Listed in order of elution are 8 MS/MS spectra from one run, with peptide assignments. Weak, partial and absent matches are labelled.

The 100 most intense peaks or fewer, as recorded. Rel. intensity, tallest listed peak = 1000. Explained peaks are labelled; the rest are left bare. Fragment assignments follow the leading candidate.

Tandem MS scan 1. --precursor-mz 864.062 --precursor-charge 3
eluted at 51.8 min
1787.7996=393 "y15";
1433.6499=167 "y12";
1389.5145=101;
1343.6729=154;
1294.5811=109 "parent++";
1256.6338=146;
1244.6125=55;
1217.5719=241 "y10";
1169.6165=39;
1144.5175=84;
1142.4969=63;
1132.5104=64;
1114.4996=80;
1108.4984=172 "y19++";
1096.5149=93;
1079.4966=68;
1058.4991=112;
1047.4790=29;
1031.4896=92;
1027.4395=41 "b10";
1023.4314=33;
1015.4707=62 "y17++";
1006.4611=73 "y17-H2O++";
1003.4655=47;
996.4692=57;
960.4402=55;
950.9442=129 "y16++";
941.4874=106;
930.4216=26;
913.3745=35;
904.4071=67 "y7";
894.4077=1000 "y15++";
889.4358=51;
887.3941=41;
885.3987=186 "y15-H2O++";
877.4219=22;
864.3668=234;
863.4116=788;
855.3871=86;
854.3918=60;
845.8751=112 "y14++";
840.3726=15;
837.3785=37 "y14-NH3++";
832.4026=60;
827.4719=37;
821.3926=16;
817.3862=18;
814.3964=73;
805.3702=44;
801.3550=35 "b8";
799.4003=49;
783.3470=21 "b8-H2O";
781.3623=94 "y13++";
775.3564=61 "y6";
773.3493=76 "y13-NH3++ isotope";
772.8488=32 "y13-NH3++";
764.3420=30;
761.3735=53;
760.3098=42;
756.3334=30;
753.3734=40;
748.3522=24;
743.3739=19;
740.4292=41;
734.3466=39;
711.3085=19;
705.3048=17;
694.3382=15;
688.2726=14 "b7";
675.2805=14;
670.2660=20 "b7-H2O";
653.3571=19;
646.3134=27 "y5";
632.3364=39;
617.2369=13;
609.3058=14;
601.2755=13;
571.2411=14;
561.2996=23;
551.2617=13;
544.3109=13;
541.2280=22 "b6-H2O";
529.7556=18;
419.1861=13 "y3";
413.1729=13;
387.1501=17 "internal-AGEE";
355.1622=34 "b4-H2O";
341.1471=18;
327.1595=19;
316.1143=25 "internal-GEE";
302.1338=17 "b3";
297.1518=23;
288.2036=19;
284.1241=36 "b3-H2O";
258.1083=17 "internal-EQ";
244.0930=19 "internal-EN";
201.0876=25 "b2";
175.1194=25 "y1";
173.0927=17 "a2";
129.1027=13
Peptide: AETAGEEIPEQSEGQKEENLEDR as its M+2 isotope - 99%
Monoisotopic mass: 2587.1522 Da
Explained intensity: 47%

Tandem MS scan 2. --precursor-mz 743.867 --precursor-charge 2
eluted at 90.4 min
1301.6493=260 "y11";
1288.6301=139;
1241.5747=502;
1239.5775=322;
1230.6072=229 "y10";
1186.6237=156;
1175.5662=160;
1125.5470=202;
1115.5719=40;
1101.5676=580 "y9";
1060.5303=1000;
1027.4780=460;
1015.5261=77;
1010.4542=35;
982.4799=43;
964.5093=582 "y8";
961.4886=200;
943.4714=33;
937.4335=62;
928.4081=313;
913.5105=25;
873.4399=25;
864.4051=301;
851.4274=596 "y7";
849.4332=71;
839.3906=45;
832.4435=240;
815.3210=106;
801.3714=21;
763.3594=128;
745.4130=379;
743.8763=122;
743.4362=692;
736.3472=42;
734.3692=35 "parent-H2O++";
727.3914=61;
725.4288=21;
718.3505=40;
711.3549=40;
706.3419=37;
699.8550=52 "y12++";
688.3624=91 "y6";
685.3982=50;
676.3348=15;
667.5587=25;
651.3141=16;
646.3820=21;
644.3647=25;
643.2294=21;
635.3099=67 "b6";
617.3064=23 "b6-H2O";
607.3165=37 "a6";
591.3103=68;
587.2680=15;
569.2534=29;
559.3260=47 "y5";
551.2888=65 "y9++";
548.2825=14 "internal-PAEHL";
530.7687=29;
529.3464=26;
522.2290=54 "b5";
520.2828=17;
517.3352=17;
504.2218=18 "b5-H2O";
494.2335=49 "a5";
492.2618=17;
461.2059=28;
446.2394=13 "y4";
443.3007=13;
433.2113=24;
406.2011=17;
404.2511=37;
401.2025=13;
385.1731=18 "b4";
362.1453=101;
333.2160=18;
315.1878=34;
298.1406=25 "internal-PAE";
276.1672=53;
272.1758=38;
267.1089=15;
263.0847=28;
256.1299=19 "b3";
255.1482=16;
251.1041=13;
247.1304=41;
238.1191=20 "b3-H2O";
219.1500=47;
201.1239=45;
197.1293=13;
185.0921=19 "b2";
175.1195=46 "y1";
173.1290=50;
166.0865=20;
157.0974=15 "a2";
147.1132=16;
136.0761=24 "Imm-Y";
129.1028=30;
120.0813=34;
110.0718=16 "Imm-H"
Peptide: SPAEHLYELAAER as its M+1 isotope - 90%
Monoisotopic mass: 1484.7260 Da
Explained intensity: 29%

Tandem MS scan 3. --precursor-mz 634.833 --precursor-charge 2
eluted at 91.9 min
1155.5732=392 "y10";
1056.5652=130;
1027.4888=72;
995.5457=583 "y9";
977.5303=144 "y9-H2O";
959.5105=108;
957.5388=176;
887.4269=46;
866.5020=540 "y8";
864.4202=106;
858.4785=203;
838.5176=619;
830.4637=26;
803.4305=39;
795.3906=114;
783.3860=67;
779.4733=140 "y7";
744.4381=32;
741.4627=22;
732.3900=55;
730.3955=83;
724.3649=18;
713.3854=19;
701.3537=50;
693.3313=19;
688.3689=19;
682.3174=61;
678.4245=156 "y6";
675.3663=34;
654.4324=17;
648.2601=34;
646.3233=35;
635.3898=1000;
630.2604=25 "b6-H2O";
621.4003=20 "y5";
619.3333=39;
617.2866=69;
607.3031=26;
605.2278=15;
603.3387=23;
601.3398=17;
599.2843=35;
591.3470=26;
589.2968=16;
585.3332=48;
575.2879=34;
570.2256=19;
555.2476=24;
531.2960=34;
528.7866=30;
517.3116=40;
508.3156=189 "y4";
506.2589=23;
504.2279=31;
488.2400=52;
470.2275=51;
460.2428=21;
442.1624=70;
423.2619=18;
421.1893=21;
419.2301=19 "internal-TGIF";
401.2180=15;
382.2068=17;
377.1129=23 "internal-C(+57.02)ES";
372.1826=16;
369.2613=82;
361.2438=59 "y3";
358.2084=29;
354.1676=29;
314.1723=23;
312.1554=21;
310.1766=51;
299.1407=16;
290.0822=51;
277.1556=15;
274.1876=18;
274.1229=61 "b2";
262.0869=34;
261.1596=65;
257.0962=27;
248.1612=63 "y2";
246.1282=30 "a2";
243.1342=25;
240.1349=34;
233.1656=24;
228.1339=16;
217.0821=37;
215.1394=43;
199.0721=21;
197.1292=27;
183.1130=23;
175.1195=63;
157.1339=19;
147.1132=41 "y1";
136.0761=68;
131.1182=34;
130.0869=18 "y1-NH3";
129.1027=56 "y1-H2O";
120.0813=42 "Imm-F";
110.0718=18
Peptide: IC(+57.02)ESTGIFLTK - 99%
Monoisotopic mass: 1267.6482 Da
Explained intensity: 34%

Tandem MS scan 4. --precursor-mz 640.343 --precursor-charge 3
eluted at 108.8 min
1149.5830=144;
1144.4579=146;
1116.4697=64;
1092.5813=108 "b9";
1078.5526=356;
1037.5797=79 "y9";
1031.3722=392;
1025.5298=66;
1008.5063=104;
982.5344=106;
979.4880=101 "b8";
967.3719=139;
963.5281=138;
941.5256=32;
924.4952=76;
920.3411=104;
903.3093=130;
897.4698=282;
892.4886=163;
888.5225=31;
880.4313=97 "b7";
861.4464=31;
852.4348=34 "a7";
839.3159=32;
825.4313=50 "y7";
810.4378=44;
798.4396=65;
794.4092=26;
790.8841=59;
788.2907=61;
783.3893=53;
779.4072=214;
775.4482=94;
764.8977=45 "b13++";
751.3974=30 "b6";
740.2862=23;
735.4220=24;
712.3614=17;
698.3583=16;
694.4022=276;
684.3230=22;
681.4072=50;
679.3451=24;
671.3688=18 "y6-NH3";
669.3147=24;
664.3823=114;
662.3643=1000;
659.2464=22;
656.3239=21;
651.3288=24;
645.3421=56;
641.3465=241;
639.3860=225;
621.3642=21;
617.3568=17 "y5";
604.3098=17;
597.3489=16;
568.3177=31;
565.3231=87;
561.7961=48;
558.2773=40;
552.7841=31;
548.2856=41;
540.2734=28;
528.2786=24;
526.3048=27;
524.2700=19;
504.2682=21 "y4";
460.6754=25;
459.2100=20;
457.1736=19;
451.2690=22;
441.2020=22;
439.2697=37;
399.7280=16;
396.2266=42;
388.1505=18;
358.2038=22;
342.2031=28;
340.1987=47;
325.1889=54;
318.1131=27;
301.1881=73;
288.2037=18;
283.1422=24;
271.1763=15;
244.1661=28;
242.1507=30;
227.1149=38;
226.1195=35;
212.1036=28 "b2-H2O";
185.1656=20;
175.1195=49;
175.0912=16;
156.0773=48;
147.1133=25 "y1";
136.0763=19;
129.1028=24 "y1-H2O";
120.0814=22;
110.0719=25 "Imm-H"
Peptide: TQHRVEEVIHALDLEK as its M+2 isotope - 55%

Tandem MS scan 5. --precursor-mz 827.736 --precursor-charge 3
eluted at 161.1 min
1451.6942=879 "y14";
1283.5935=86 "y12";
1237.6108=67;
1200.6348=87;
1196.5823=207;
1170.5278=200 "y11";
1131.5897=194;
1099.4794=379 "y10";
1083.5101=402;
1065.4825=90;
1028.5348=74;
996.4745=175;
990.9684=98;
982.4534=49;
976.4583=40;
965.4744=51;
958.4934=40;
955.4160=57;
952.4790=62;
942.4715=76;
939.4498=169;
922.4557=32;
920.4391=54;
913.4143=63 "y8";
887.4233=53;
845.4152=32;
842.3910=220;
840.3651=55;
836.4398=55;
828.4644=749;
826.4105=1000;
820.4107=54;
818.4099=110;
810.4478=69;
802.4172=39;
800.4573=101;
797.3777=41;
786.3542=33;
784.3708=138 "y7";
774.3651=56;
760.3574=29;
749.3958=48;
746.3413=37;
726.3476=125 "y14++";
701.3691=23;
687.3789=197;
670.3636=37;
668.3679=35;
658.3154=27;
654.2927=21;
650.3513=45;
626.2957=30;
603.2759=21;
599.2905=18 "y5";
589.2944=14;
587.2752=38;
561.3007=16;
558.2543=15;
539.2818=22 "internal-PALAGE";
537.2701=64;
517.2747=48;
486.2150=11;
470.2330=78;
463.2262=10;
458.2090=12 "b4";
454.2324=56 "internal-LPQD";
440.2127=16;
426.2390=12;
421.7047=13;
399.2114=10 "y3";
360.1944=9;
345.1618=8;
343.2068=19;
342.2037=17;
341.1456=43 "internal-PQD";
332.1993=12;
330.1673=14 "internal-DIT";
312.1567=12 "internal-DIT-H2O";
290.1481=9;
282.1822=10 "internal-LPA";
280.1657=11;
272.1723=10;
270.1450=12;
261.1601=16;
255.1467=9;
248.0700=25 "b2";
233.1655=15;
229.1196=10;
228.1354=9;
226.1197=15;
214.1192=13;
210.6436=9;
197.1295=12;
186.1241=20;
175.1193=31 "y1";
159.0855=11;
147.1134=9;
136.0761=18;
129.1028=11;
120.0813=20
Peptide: SC(+57.02)LPQDITLPALAGEEGQEAHSR as its M+2 isotope - 95%
Monoisotopic mass: 2478.1809 Da
Explained intensity: 27%

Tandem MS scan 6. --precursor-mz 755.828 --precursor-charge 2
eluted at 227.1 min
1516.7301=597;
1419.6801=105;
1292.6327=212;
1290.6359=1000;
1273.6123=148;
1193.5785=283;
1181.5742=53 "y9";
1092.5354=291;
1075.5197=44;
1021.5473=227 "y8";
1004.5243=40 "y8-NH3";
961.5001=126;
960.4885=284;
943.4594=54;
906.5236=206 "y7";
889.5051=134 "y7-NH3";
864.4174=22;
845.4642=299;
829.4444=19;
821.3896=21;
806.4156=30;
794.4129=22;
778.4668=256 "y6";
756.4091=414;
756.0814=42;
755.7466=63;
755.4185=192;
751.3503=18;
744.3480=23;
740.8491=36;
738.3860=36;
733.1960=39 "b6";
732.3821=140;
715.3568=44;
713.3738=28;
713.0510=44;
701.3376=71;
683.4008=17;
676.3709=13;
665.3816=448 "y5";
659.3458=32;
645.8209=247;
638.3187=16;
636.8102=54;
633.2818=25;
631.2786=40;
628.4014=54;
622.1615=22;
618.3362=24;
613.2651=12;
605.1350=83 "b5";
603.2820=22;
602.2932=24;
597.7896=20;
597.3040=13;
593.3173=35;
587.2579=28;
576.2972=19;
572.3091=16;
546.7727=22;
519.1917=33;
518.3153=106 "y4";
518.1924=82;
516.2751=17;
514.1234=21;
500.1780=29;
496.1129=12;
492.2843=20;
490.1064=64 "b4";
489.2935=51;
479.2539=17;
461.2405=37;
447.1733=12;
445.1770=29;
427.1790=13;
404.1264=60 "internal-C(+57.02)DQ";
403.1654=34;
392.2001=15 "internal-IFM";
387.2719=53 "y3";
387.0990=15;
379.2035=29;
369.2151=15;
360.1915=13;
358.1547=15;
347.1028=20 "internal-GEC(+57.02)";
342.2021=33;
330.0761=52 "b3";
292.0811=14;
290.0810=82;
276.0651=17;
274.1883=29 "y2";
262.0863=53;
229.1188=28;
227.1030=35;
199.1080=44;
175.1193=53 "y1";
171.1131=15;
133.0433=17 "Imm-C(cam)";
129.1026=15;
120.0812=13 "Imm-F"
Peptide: C(+39.99)GEC(+57.02)DQIFMLVR - 70%

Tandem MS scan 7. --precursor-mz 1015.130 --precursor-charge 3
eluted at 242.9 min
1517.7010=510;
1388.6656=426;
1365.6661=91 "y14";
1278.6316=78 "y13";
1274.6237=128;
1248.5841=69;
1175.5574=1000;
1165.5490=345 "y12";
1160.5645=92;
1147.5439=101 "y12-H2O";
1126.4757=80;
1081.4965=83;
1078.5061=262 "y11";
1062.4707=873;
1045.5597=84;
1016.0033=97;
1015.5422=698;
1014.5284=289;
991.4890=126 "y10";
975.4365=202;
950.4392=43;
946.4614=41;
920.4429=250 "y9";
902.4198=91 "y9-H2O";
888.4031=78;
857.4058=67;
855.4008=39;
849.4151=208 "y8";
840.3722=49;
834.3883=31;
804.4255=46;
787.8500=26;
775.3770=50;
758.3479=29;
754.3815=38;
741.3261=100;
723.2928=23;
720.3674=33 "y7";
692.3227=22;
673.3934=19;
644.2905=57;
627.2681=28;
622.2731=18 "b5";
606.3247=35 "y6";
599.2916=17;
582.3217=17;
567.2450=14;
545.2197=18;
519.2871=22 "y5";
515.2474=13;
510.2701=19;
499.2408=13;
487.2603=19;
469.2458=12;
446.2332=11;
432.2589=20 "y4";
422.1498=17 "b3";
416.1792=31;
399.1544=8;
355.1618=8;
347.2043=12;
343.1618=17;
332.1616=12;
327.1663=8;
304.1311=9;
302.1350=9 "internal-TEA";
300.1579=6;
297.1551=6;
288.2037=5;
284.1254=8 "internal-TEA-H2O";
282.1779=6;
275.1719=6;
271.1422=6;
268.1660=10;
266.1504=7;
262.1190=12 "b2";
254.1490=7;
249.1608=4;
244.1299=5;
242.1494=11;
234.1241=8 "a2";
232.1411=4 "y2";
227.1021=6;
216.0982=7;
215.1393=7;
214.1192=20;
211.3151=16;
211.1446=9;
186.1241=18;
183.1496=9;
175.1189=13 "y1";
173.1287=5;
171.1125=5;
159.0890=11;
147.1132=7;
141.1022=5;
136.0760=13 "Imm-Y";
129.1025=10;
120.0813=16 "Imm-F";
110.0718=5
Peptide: NFC(+57.02)TVC(+57.02)GYTEALNFSLSSAAENSSSLGR as its M+1 isotope - 95%
Monoisotopic mass: 3041.3495 Da
Explained intensity: 23%

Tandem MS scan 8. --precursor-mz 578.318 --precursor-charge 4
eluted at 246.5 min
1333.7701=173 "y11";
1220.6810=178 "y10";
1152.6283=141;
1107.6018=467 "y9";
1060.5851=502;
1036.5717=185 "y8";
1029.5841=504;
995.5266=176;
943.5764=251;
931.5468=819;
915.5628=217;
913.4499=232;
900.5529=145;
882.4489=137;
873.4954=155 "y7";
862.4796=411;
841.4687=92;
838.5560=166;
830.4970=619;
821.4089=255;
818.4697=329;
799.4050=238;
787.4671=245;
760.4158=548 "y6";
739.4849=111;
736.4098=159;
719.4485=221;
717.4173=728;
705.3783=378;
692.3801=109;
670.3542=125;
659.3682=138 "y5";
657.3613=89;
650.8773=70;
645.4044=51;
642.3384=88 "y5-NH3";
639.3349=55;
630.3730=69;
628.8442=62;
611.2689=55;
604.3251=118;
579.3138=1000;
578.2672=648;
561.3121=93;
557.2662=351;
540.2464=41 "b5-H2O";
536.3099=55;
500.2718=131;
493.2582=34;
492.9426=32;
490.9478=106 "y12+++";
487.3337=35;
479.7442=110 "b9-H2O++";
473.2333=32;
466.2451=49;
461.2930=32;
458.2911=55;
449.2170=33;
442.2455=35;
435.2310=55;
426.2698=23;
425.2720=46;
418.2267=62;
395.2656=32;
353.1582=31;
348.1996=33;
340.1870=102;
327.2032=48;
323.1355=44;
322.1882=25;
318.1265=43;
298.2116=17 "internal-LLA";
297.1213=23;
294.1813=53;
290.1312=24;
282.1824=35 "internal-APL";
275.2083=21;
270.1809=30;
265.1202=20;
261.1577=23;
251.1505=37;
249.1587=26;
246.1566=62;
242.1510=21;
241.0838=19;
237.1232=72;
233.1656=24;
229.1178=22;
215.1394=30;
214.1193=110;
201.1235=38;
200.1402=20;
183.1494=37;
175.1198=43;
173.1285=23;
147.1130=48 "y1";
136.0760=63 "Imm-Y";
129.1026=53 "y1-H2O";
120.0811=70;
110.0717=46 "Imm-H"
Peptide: QTQEAAPLHLLAYLTVRPC(+57.02)K as its M+1 isotope - 90%
Monoisotopic mass: 2308.2362 Da
Explained intensity: 17%

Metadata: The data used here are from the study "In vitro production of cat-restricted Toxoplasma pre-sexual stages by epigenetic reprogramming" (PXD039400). The study covers Homo sapiens and Toxoplasma gondii RH. Recorded for this sample: strain: RH AP2XII-1 mAID / AP2XI-2 mAID; material: infected human foreskin fibroblast cells; genotype: AP2XII-1 and AP2XI-2 conditional double knockdown (auxin-inducible degron); treatment: indole-3-acetic acid (AP2 depletion); time: 48 h; medium: DMEM with 10% fetal bovine serum. Protease for the digest: trypsin. The spectra were recorded on Q Exactive HF.